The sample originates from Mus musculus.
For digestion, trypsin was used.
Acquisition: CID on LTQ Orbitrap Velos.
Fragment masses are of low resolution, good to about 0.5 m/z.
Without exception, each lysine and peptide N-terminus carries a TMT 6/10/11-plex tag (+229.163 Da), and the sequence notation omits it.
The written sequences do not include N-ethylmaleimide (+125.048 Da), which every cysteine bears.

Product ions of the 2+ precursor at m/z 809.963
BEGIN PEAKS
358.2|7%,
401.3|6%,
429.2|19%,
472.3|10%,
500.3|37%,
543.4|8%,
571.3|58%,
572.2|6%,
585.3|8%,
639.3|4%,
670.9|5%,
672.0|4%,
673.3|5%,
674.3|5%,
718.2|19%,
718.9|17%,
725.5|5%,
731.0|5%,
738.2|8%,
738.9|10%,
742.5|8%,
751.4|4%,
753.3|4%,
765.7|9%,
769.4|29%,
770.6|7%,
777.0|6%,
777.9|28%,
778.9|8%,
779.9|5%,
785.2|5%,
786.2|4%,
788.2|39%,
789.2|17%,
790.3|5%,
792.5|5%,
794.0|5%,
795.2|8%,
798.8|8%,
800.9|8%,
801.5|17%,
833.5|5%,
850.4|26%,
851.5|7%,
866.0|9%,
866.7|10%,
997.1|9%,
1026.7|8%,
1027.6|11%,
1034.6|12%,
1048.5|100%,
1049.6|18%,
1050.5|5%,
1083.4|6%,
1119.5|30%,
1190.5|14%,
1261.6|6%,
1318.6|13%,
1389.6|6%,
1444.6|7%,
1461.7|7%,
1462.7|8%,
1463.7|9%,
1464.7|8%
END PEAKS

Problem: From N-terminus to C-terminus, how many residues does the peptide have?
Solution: Number of residues: 15.

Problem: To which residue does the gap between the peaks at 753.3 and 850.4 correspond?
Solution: Peak-to-peak difference 97.1; matches proline (P), residue mass 97.1.

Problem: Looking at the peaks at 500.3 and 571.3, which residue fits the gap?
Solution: The separation is 71.0, consistent with alanine (A) at residue mass 71.0.

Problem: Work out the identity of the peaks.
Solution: 358.2: b2 | 401.3: a3 | 429.2: b3 | 472.3: a4 | 500.3: b4 | 543.4: a5 | 571.3: b5 | 572.2: b5+i | 585.3: y5 | 639.3: y6-NH3 | 751.4: b7-H2O | 753.3: y7 | 769.4: b7 | 770.6: b7+i | 800.9: precursor-H2O^2 | 833.5: y8-NH3 | 850.4: y8 | 851.5: y8+i | 1034.6: b10 | 1048.5: y10 | 1049.6: y10+i | 1119.5: y11 | 1190.5: y12 | 1261.6: y13 | 1318.6: y14 | 1444.6: b14

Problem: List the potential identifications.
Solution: AGAAAPTPPAPELAR [near certain]

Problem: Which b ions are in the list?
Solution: b2, b3, b4, b5, b7, b10 and b14.

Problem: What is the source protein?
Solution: Xyloside xylosyltransferase 1 (Xxylt1, Q3U4G3), residues 60 to 74.

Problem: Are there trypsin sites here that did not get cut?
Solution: Missed cleavages: none.

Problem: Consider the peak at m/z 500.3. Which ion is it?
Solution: m/z 500.3 = b4; the first 4 residues (AGAA), charge 1+.